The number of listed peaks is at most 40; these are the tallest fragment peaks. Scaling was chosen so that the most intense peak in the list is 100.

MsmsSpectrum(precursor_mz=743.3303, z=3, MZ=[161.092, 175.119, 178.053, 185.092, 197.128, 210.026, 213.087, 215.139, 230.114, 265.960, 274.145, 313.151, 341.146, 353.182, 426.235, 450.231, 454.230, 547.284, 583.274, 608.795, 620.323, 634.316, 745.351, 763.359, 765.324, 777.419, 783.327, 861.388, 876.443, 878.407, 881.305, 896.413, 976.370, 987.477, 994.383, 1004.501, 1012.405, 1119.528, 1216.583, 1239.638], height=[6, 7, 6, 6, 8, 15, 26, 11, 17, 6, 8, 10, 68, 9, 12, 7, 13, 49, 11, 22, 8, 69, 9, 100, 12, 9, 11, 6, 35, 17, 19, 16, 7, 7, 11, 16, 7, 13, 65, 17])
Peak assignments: y1 +R = 175.119 | y4 +TSS = 450.231 | y5 +P = 547.284 | y5²⁺ = 274.145 | y6 +S = 634.316 | y7 +E = 763.359 | y8 +I = 876.443 | y9 +Q = 1004.501 | y10 +D = 1119.528 | y11 +P = 1216.583 | y11²⁺ = 608.795 | b10 = 1012.405 | y7-H2O = 745.351 | y9-NH3 = 987.477 | b9-H2O = 881.305 | b10-H2O = 994.383 | a2 = 161.092 | int(SP) = 185.092 | int(TI-H2O) = 197.128 | int(PD) = 213.087 | int(TI) = 215.139 | int(PNT) = 313.151 | int(PDQ) = 341.146 | int(PNTI) = 426.235 | int(IPDQ) = 454.230 | int(PDQIE) = 583.274
ID: TSGSSS[+79.9663]PNTIPDQIESPTSSR (confidence 45%); else TSGSS[+79.9663]SPNTIPDQIESPTSSR (confidence 15%); else TS[+79.9663]GSSSPNTIPDQIESPTSSR (confidence 10%); else TSGS[+79.9663]SSPNTIPDQIESPTSSR (confidence 10%)
Positional isomers that this scan does not fully resolve.
Neutral mass: 2226.969 Da

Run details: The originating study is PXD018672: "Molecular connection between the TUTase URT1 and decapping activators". Sample origin: Arabidopsis thaliana.